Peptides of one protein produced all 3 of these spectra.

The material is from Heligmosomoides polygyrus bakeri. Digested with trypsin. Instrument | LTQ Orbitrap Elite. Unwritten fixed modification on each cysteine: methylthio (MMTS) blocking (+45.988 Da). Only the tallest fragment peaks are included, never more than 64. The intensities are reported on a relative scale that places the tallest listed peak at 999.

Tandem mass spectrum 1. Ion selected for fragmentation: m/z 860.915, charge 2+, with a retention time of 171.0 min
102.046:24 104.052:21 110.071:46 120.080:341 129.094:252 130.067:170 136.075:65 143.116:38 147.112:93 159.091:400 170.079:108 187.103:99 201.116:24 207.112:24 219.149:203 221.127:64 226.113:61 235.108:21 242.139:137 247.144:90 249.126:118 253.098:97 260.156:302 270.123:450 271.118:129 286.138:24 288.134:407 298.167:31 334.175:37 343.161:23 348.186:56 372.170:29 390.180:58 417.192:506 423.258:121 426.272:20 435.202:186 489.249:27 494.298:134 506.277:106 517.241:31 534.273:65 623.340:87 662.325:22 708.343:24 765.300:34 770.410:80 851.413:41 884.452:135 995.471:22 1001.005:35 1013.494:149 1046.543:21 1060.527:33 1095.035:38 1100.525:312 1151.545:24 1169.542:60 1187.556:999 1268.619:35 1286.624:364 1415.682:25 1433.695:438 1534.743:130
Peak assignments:
m/z 147.112: y1 +K
m/z 423.258: y3 +YL
m/z 494.298: y4 +A
m/z 623.340: y5 +E
m/z 770.410: y6 +F
m/z 884.452: y7 +N
m/z 1013.494: y8 +E
m/z 1100.525: y9 +S
m/z 1187.556: y10 +S
m/z 1286.624: y11 +V
m/z 1433.695: y12 +F
m/z 1534.743: y13 +T
m/z 288.134: b2 +WT
m/z 435.202: b3 +F
m/z 534.273: b4 +V
m/z 1169.542: y10-H2O
m/z 1268.619: y11-H2O
m/z 1415.682: y12-H2O
m/z 270.123: b2-H2O
m/z 417.192: b3-H2O
m/z 506.277: a4
m/z 207.112: internal AY-CO
m/z 219.149: internal FV-CO
m/z 221.127: internal TF-CO
m/z 235.108: internal AY
m/z 247.144: internal FV
m/z 249.126: internal TF
m/z 334.175: internal FVS
m/z 120.080: immonium F
m/z 136.075: immonium Y
m/z 159.091: immonium W
Call: WTFVSSENFEAYLK, 0.99

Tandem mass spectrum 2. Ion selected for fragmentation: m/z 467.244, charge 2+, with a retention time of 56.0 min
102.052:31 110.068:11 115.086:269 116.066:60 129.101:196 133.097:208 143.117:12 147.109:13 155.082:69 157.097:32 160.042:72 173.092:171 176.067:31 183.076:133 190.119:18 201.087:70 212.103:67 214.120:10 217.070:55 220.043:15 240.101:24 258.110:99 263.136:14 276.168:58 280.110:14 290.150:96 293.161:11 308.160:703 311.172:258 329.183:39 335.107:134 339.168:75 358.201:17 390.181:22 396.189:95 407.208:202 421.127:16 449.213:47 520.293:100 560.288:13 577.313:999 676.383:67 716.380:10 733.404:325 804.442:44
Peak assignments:
m/z 276.168: y2 +TR
m/z 407.208: y3 +M
m/z 520.293: y4 +L
m/z 577.313: y5 +G
m/z 676.383: y6 +V
m/z 733.404: y7 +G
m/z 804.442: y8 +A
m/z 201.087: b2 +EA
m/z 258.110: b3 +G
m/z 390.181: y3-NH3
m/z 560.288: y5-NH3
m/z 716.380: y7-NH3
m/z 358.201: y7-H2O^2
m/z 183.076: b2-H2O
m/z 240.101: b3-H2O
m/z 339.168: b4-H2O
m/z 396.189: b5-H2O
m/z 173.092: a2
m/z 129.101: internal GV-CO
m/z 157.097: internal GV
m/z 214.120: internal GVG
Call: EAGVGLMTR, 0.99

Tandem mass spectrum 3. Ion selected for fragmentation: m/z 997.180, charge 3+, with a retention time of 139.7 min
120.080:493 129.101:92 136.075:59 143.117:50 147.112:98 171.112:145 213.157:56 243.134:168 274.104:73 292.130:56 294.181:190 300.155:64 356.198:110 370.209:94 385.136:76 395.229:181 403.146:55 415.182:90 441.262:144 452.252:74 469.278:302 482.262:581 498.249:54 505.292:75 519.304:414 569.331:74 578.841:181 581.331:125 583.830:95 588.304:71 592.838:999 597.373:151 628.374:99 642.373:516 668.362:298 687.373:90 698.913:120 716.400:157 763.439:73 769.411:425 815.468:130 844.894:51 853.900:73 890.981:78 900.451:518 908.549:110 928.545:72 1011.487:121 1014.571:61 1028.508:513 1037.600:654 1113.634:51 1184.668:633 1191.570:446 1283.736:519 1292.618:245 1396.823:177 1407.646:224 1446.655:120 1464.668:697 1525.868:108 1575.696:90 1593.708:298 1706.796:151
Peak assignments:
m/z 147.112: y1 +K
m/z 294.181: y2 +F
m/z 395.229: y3 +T
m/z 482.262: y4 +S
m/z 581.331: y5 +V
m/z 668.362: y6 +S
m/z 769.411: y7 +T
m/z 900.451: y8 +M
m/z 1028.508: y9 +Q
m/z 1191.570: y10 +Y
m/z 1292.618: y11 +T
m/z 1407.646: y12 +D
m/z 1464.668: y13 +G
m/z 1593.708: y14 +E
m/z 1706.796: y15 +L
m/z 853.900: y15^2
m/z 171.112: b2 +VA
m/z 469.278: b5 +ANL
m/z 597.373: b6 +K
m/z 908.549: b9 +PTL
m/z 1037.600: b10 +E
m/z 519.304: b10^2
m/z 1184.668: b11 +F
m/z 592.838: b11^2
m/z 1283.736: b12 +V
m/z 642.373: b12^2
m/z 1396.823: b13 +L
m/z 698.913: b13^2
m/z 1525.868: b14 +E
m/z 763.439: b14^2
m/z 129.101: y1-H2O
m/z 1011.487: y9-NH3
m/z 1446.655: y13-H2O
m/z 1575.696: y14-H2O
m/z 844.894: y15-H2O^2
m/z 452.252: b5-NH3
m/z 583.830: b11-H2O^2
m/z 890.981: b17-H2O^2
m/z 143.117: a2
m/z 243.134: internal LE
m/z 274.104: internal GDT
m/z 292.130: internal YQ
m/z 300.155: internal LEG
m/z 370.209: internal AANL
m/z 403.146: internal EGDT
m/z 415.182: internal LEGD
m/z 588.304: internal PTLEF
m/z 687.373: internal PTLEFV
m/z 120.080: immonium F
m/z 136.075: immonium Y
Call: VAANLKPTLEFVLEGDTYQMTSVSTFK, 0.99

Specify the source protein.
FABP domain-containing protein (HPBE_LOCUS17755, A0A183G7I2).

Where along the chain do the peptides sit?
WTFVSSENFEAYLK (11-24), EAGVGLMTR (25-33), VAANLKPTLEFVLEGDTYQMTSVSTFK (35-61).

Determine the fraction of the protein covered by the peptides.
Coverage: 50 of 138 residues, 36%.